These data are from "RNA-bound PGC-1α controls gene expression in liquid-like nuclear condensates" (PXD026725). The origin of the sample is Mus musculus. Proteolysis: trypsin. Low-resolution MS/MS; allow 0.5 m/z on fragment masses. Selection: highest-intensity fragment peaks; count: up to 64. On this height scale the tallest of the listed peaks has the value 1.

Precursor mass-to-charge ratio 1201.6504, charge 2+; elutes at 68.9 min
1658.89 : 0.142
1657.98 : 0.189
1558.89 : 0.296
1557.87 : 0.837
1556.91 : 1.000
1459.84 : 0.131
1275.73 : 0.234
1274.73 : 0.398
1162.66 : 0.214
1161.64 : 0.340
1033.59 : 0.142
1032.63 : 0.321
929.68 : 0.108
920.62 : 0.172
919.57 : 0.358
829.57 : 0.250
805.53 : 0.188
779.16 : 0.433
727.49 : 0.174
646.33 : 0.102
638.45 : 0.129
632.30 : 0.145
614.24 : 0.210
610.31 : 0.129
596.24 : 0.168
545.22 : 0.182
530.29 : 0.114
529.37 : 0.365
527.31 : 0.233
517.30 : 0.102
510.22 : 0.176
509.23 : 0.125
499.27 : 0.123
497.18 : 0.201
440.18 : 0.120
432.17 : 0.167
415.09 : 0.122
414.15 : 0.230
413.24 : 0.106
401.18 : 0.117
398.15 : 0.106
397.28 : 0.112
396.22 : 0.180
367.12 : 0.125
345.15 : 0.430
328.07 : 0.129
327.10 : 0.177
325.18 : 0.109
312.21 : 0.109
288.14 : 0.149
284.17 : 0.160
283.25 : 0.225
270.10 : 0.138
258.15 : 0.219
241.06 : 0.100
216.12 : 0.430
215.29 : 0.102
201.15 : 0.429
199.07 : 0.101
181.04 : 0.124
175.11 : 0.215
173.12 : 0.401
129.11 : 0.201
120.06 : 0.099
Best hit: TVSQESLTPGKLEINFEQLLR, firm, 99%
PTMs: none; Calculated monoisotopic mass: 2401.2853 Da; Mass error: +0.4 ppm; Cleavages seen: 14 of 20; Protein: Nexilin (Nexn, Q7TPW1); Residues: 294-314; Order not shown by the fragments: T1-V2, S3-E5, G10-K11, F16-E17
Peak labels:
imm F: 120.06
a(2): 173.12
y(1): 175.11
b(2): 201.15
b(3)-H2O: 270.10
b(3) or y(2): 288.14
y(3): 401.18
a(5): 517.30
b(5)-H2O: 527.31
y(4): 529.37
y(4) M+1: 530.29
b(5): 545.22
b(6)-H2O: 614.24
b(6): 632.30
b(7)-H2O: 727.49
y(13)^2: 779.16
y(6): 805.53
y(14)^2: 829.57
y(7): 919.57
y(7) M+1: 920.62
y(16)^2: 929.68
y(8): 1032.63
y(8) M+1: 1033.59
y(9): 1161.64
y(9) M+1: 1162.66
y(10): 1274.73
y(10) M+1: 1275.73
y(12): 1459.84
y(13): 1556.91
y(13) M+1: 1557.87
y(14): 1657.98
y(14) M+1: 1658.89